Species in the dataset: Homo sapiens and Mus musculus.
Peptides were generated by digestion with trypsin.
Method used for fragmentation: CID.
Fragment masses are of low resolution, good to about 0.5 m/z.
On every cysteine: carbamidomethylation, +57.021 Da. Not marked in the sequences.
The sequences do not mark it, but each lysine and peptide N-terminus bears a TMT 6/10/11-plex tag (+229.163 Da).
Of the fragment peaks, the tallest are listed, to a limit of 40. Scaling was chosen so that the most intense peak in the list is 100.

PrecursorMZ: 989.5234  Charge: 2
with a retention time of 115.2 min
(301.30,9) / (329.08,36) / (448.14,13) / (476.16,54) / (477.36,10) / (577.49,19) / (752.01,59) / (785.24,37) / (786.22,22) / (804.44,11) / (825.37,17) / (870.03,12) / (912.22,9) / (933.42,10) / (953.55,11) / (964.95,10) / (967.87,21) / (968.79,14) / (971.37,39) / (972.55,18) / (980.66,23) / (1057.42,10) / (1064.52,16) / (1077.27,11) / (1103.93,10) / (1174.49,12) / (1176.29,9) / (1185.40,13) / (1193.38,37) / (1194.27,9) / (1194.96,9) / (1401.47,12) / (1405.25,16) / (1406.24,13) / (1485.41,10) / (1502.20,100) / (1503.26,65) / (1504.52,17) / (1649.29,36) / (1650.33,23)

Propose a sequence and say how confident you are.
VFPPDEMEQVSNK (0.99)

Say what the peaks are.
a1 at 301.30, b1 at 329.08, a2 at 448.14, b2 at 476.16, b2 isotope at 477.36, y3 at 577.49, y11++ at 752.01, b5 at 785.24, b5 isotope at 786.22, y5 at 804.44, y12++ at 825.37, y6 at 933.42, precursor-H2O++ at 980.66, y7 at 1064.52, b8 at 1174.49, y8-NH3 at 1176.29, y8 at 1193.38, y8 isotope at 1194.27, b10 at 1401.47

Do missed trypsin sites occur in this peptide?
There are none.

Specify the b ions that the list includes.
b1, b2, b5, b8 and b10.

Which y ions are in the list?
y3, y5, y6, y7, y8, y11 and y12.